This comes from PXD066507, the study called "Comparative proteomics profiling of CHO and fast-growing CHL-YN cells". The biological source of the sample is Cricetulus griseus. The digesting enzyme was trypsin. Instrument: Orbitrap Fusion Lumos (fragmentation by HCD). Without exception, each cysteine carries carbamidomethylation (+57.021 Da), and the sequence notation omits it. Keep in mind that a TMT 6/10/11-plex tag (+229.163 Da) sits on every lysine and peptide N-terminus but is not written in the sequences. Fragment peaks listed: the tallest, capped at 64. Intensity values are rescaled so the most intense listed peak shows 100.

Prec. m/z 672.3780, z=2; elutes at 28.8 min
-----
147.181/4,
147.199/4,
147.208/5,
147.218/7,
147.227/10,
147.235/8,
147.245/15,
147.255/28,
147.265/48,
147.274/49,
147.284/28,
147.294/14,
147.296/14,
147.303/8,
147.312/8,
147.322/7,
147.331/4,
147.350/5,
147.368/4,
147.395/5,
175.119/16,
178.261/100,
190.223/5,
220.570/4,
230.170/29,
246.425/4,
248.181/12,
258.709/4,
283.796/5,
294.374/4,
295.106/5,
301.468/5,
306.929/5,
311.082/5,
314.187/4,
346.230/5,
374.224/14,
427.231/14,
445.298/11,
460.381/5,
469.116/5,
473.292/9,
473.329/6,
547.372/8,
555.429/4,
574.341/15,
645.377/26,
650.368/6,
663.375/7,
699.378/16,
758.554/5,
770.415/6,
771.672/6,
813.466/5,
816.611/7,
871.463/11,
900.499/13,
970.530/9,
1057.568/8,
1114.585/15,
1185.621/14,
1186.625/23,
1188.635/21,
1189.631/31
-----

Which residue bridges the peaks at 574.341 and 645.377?
The gap is 71.036, which matches alanine (A), residue mass 71.037.

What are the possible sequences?
GSVTAPASPTAR (secure, 99%)

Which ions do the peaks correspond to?
175.119 is y1 | 699.378 is y7 | 770.415 is y8 | 871.463 is y9 | 970.530 is y10 | 1057.568 is y11 | 374.224 is b2 | 473.292 is b3 | 574.341 is b4 | 645.377 is b5 | 813.466 is b7 | 900.499 is b8 | 427.231 is y4-NH3 | 346.230 is a2 | 445.298 is a3 | 663.375 is parent-H2O++ | 230.170 is tag ion